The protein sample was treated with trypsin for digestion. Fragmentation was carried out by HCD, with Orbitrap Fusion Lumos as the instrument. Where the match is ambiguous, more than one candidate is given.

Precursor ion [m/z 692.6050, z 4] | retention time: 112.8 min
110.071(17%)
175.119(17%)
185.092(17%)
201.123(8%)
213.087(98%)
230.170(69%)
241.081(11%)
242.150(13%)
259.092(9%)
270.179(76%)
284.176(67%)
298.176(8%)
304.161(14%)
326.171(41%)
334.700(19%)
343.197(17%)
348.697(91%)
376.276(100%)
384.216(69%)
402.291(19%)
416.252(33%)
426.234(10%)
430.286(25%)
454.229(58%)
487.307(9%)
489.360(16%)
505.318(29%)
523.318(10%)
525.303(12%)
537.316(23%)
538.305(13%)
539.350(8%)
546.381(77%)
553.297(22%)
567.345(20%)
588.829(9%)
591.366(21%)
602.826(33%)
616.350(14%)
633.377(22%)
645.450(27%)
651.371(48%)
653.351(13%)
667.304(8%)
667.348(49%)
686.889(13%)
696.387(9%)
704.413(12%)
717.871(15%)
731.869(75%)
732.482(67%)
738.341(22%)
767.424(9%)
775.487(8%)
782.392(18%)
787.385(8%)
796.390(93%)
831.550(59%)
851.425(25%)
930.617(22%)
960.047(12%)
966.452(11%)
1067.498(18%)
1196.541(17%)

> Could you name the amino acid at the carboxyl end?
Lysine, K.

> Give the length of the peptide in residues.
It contains 17 residues.

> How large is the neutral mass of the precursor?
Evaluating 4 × (m/z − 1.00728) gives 2766.391 Da.

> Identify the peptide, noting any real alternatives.
[TMT6plex]-K[TMT6plex]TEEEEEEELEETAQEK[TMT6plex]
Confidence: 99%

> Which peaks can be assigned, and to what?
y1 376.276, b9²⁺ 796.390, b8²⁺ 731.869, intact tag 230.170, b7²⁺ 667.348, b6²⁺ 602.826, y2 505.318, y3 633.377, y3-NH3 616.350, b5²⁺ 538.305, y4 704.413, y2-H2O 487.307, b9-H2O²⁺ 787.385

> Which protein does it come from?
U3 small nucleolar RNA-interacting protein 2 (RRP9, I3LQS7), residues 62 to 78; number of other genes with the same peptide: 2.

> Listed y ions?
y1, y2, y3 and y4.